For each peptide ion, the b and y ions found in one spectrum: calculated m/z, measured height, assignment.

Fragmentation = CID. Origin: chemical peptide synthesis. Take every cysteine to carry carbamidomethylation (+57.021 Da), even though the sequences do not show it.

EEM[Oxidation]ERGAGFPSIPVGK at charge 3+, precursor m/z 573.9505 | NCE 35
```
204.134	1 = y2
257.173	1 = y5²⁺
259.092	1 = b2
303.203	1 = y3
346.139	1 = b5²⁺
349.216	82 = y7²⁺
374.650	1 = b6²⁺
400.255	8 = y4
406.128	1 = b3
410.169	2 = b7²⁺
422.750	7 = y8²⁺
438.679	1 = b8²⁺
451.261	2 = y9²⁺
486.779	1 = y10²⁺
512.214	24 = b9²⁺
515.290	3 = y11²⁺
535.170	1 = b4
560.740	4 = b10²⁺
593.341	2 = y12²⁺
600.372	9 = y6
604.256	1 = b11²⁺
657.862	3 = y13²⁺
660.798	2 = b12²⁺
691.272	1 = b5
697.424	100 = y7
731.380	9 = y14²⁺
748.293	2 = b6
758.859	1 = b14²⁺
787.369	1 = b15²⁺
795.901	1 = y15²⁺
819.330	1 = b7
844.493	1 = y8
876.352	3 = b8
901.514	4 = y9
972.551	1 = y10
1023.420	9 = b9
1029.573	1 = y11
```

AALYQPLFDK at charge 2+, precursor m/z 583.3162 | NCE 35
```
256.166	25 = b3
262.140	11 = y2
374.205	6 = y6²⁺
409.208	13 = y3
419.229	22 = b4
455.737	6 = y7²⁺
512.279	100 = y8²⁺
522.292	1 = y4
547.287	42 = b5
619.345	98 = y5
644.340	1 = b6
747.404	67 = y6
757.424	9 = b7
904.493	12 = b8
910.467	67 = y7
1019.520	3 = b9
1023.551	17 = y8
1094.588	1 = y9
```

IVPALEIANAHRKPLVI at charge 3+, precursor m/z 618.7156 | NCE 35
```
213.160	3 = b2
231.170	1 = y2
285.205	1 = y5²⁺
310.213	1 = b3
344.254	1 = y3
381.250	1 = b4
431.785	1 = y7²⁺
441.307	1 = y4
467.303	1 = y8²⁺
494.334	1 = b5
524.325	1 = y9²⁺
565.322	1 = b11²⁺
643.372	1 = b12²⁺
680.907	1 = y12²⁺
707.420	1 = b13²⁺
725.503	1 = y6
736.460	1 = b7
737.449	2 = y13²⁺
755.946	1 = b14²⁺
772.967	1 = y14²⁺
807.497	1 = b8
812.488	1 = b15²⁺
821.494	100 = y15²⁺
862.023	1 = b16²⁺
862.562	1 = y7
921.540	1 = b9
992.578	1 = b10
1047.642	1 = y9
1118.679	1 = y10
1544.927	1 = y14
```

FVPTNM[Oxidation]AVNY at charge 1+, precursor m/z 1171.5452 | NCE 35
```
395.193	1 = y3
445.245	1 = b4
466.230	1 = y4
559.287	1 = b5
613.265	5 = y5
706.323	2 = b6
727.308	5 = y6
777.360	5 = b7
828.356	1 = y7
876.428	17 = b8
925.408	100 = y8
990.471	8 = b9
1024.477	1 = y9
```

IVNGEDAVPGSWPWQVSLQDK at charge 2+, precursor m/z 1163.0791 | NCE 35
```
327.203	1 = b3
384.224	1 = b4
390.198	1 = y3
503.282	1 = y4
513.267	1 = b5
590.314	2 = y5
628.294	1 = b6
687.346	1 = y11²⁺
689.383	1 = y6
699.331	4 = b7
764.383	2 = y13²⁺
798.399	17 = b8
817.441	1 = y7
849.436	1 = y15²⁺
895.452	1 = b9
952.473	1 = b10
971.471	1 = y17²⁺
999.981	1 = y18²⁺
1003.521	1 = y8
1039.505	3 = b11
1057.003	1 = y19²⁺
1100.573	13 = y9
1106.537	1 = y20²⁺
1225.585	5 = b12
1286.653	5 = y10
1322.638	1 = b13
1373.685	1 = y11
1430.706	1 = y12
1508.717	1 = b14
1527.759	100 = y13
1626.828	3 = y14
1636.775	1 = b15
1697.865	1 = y15
1735.844	2 = b16
1812.891	1 = y16
1822.876	1 = b17
1935.960	1 = b18
1941.934	1 = y17
1998.956	1 = y18
```

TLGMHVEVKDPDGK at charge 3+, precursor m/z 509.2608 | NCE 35
```
147.113	1 = y1
160.084	1 = y3²⁺
204.134	9 = y2
215.139	5 = b2
266.124	1 = y5²⁺
272.160	1 = b3
319.161	1 = y3
330.172	1 = y6²⁺
379.706	11 = y7²⁺
384.689	1 = b7²⁺
403.201	1 = b4
416.214	13 = y4
444.227	1 = y8²⁺
493.761	3 = y9²⁺
498.271	6 = b9²⁺
531.241	2 = y5
540.260	1 = b5
555.784	13 = b10²⁺
562.291	5 = y10²⁺
604.311	3 = b11²⁺
627.811	3 = y11²⁺
656.322	100 = y12²⁺
659.336	1 = y6
661.824	48 = b12²⁺
690.335	1 = b13²⁺
712.864	3 = y13²⁺
758.404	1 = y7
768.371	5 = b7
867.439	1 = b8
887.447	1 = y8
986.515	1 = y9
995.534	1 = b9
1110.561	1 = b10
```

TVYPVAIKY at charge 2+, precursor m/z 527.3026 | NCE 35
```
182.081	3 = y1
201.123	28 = b2
297.186	1 = y5²⁺
310.176	93 = y2
345.713	2 = y6²⁺
364.187	16 = b3
423.260	2 = y3
427.245	44 = y7²⁺
436.766	3 = b8²⁺
461.239	1 = b4
476.779	1 = y8²⁺
494.297	2 = y4
560.308	1 = b5
593.366	1 = y5
631.345	3 = b6
690.419	39 = y6
744.429	97 = b7
853.482	100 = y7
872.524	6 = b8
952.550	1 = y8
```

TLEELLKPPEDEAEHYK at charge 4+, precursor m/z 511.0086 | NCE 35
```
147.113	1 = y1
215.139	36 = b2
216.443	4 = y5³⁺
224.121	2 = y3²⁺
259.457	5 = y6³⁺
288.642	1 = y4²⁺
310.176	6 = y2
324.161	10 = y5²⁺
344.182	3 = b3
373.165	1 = y9³⁺
388.682	11 = y6²⁺
405.516	23 = y10³⁺
414.247	1 = b7²⁺
446.196	14 = y7²⁺
447.235	6 = y3
448.214	7 = y11³⁺
462.774	1 = b8²⁺
473.224	4 = b4
485.909	21 = y12³⁺
559.243	7 = y9²⁺
566.618	10 = y14³⁺
575.821	1 = b10²⁺
576.278	8 = y4
577.953	3 = b15³⁺
586.308	6 = b5
607.770	71 = y10²⁺
609.632	100 = y15³⁺
632.307	2 = b16³⁺
633.335	4 = b11²⁺
647.315	69 = y5
647.326	69 = y16³⁺
671.817	49 = y11²⁺
697.856	2 = b12²⁺
699.392	10 = b6
728.359	29 = y12²⁺
776.357	4 = y6
784.901	34 = y13²⁺
827.487	2 = b7
849.423	15 = y14²⁺
866.425	1 = b15²⁺
891.384	4 = y7
913.944	1 = y15²⁺
924.540	1 = b8
1020.427	1 = y8
1021.593	1 = b9
1117.480	1 = y9
1150.635	1 = b10
1214.532	2 = y10
1265.662	1 = b11
1465.742	1 = b13
```